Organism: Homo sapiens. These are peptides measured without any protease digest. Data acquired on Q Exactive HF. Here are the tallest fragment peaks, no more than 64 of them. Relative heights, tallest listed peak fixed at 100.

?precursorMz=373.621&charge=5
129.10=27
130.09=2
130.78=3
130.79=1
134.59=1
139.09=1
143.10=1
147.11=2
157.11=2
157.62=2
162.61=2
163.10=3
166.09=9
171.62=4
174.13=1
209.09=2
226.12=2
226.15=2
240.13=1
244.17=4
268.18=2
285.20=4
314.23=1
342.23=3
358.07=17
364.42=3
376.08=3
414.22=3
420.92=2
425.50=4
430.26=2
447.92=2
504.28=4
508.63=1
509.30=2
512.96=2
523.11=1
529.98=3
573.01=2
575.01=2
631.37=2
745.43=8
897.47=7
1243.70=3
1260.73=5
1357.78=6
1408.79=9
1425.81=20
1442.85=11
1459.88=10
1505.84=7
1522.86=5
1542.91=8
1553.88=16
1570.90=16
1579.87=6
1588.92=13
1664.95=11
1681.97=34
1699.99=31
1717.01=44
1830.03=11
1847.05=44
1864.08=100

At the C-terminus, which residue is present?
Phenylalanine, written F.

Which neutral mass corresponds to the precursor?
Result 1863.069 Da; calc: (m/z − 1.00728) × 5.

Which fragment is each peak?
m/z 166.09: y1 +F
m/z 414.22: y6(2+)
m/z 1425.81: y11
m/z 1522.86: y12 +P
m/z 1579.87: y13 +G
m/z 285.20: b2 +RK
m/z 143.10: b2(2+)
m/z 342.23: b3 +G
m/z 171.62: b3(2+)
m/z 1442.85: b12
m/z 1570.90: b13 +Q
m/z 1408.79: y11-NH3
m/z 1505.84: y12-NH3
m/z 268.18: b2-NH3
m/z 134.59: b2-NH3(2+)
m/z 162.61: b3-H2O(2+)
m/z 163.10: b3-NH3(2+)
m/z 1553.88: b13-NH3
m/z 1681.97: b14-NH3
m/z 314.23: a3
m/z 1542.91: a13
m/z 1864.08: p

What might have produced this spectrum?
{"RKGPSAKRRYKNQKF": "99%"}

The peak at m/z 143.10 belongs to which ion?
The peak at m/z 143.10 belongs to b2(2+), i.e. the first 2 residues (RK), charge 2+.

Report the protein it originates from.
Probable rRNA-processing protein EBP2 (EBNA1BP2, Q99848), residues 234 to 248.

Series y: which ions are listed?
y1, y6, y11, y12 and y13.

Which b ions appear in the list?
b2, b3, b12 and b13.